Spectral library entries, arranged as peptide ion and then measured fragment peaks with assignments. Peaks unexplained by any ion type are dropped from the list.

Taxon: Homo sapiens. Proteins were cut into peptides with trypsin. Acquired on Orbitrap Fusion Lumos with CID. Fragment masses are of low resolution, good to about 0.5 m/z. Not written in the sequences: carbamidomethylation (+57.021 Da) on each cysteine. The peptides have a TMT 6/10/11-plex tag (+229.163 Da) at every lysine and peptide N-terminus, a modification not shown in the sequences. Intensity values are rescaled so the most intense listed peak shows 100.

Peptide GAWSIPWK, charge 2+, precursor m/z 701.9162
1116.6 = 2.0 = y7
1046.6 = 2.1 = y6 isotope
1045.6 = 9.6 = y6
860.6 = 1.6 = y5 isotope
859.6 = 10.5 = y5
772.5 = 8.0 = y4
745.4 = 6.4 = b5 isotope
744.5 = 42.7 = b5
727.4 = 2.4 = b5-18 isotope
726.4 = 14.0 = b5-18
716.4 = 14.2 = a5
693.0 = 3.8 = prec-18^2+
660.4 = 12.8 = y3 isotope
659.4 = 100.0 = y3
632.4 = 4.3 = b4 isotope
631.4 = 33.1 = b4
614.4 = 1.4 = b4-18 isotope
613.4 = 7.8 = b4-18
603.4 = 4.0 = a4
562.4 = 5.4 = y2
544.4 = 13.4 = b3
516.4 = 4.3 = a3
377.2 = 1.0 = y1 isotope
376.3 = 14.2 = y1
359.2 = 1.2 = b2 isotope
358.2 = 7.8 = b2
330.2 = 4.3 = a2
287.2 = 4.4 = b1
Estimated confidence: confident, 99%

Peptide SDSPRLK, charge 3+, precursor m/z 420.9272
756.3 = 5.6 = b5-17 isotope
755.4 = 14.7 = b5-17
490.3 = 5.0 = y2 isotope
489.3 = 30.9 = y2
377.3 = 11.0 = y1 isotope
376.3 = 100.0 = y1
308.6 = 14.7 = b4^2+
Estimated confidence: fairly confident, 95%

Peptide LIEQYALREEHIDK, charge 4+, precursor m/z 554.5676
806.6 = 100.0 = b11^2+
751.9 = 11.6 = y10^2+
738.0 = 81.4 = b10^2+
713.4 = 17.8 = b4
673.3 = 27.3 = b9^2+
670.5 = 26.0 = y9^2+
634.9 = 14.5 = y8^2+
608.9 = 9.2 = b8^2+
605.5 = 7.9 = y3 isotope
604.4 = 32.4 = y3
585.4 = 13.8 = b3
578.6 = 9.1 = y7^2+
538.1 = 85.1 = b11^3+
501.7 = 7.6 = y10^3+
492.2 = 23.7 = y2 isotope
491.3 = 81.0 = y2
377.2 = 15.9 = y1 isotope
376.3 = 67.9 = y1
Estimated confidence: confident, 99%

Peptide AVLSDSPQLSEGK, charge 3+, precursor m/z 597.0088
1140.6 = 5.2 = b9
1028.6 = 2.3 = b8 isotope
1027.6 = 9.7 = b8
803.5 = 2.9 = b6 isotope
802.4 = 13.2 = b6
715.4 = 5.0 = b5
707.5 = 12.4 = b12^2+
679.0 = 19.8 = b11^2+
670.0 = 83.1 = b11-18^2+
650.3 = 5.0 = y4 isotope
649.3 = 28.1 = y4
614.5 = 37.6 = b10^2+
605.4 = 16.9 = b10-18^2+
591.1 = 10.0 = prec-18^3+
570.9 = 100.0 = b9^2+
563.3 = 5.2 = y3 isotope
562.4 = 29.1 = y3
514.4 = 22.0 = b8^2+
513.3 = 5.9 = b3
494.4 = 11.0 = y7^2+
434.3 = 8.1 = y2 isotope
433.3 = 74.3 = y2
415.4 = 2.1 = y2-18
400.2 = 2.5 = b2
376.3 = 12.7 = y1
Estimated confidence: confident, 99%

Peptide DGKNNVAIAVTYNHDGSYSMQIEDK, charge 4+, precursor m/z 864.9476
1501.9 = 10.7 = y11
1150.4 = 8.6 = y18^2+
1094.2 = 9.1 = y17^2+
1080.5 = 15.5 = y7 isotope
1079.5 = 21.5 = y7
1058.7 = 9.1 = y16^2+
1009.4 = 8.9 = y15^2+
993.5 = 10.1 = y6 isotope
992.5 = 16.8 = y6
946.7 = 54.1 = b22^3+
909.0 = 100.0 = b21^3+
853.2 = 9.7 = b12^2+
843.5 = 24.1 = y5-18
822.5 = 31.3 = b19^3+
771.7 = 20.2 = b11^2+
734.1 = 12.9 = y4 isotope
733.3 = 74.1 = y4
721.2 = 27.4 = b10^2+
691.3 = 45.0 = b15^3+
671.6 = 41.2 = b9^2+
636.0 = 21.3 = b8^2+
621.3 = 12.4 = y3 isotope
620.3 = 46.9 = y3
543.9 = 13.5 = b6^2+
494.3 = 14.5 = b5^2+
491.3 = 15.1 = y2
376.2 = 25.3 = y1
Estimated confidence: confident, 99%